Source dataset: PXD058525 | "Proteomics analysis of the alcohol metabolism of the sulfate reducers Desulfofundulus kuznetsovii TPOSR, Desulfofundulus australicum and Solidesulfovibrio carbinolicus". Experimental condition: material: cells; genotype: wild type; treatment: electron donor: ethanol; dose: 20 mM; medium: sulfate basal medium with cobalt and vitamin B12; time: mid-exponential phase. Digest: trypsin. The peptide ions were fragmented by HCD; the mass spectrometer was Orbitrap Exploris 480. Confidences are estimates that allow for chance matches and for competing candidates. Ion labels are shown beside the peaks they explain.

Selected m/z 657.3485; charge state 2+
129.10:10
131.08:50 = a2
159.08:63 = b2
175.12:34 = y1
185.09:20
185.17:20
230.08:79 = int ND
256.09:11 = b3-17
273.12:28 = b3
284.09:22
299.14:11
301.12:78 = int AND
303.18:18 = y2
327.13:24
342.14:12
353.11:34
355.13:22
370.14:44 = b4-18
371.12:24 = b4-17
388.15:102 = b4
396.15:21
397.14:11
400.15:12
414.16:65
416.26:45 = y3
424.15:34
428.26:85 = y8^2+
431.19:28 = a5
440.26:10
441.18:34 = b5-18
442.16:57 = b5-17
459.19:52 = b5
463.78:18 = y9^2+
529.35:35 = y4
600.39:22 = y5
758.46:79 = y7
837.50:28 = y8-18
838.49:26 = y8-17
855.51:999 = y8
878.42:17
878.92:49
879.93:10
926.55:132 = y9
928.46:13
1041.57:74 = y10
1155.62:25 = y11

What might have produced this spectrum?
SANDAPTGAILQR [0.99]

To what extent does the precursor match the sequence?
Theoretical m/z = 657.3440, thus error = +6.8 ppm.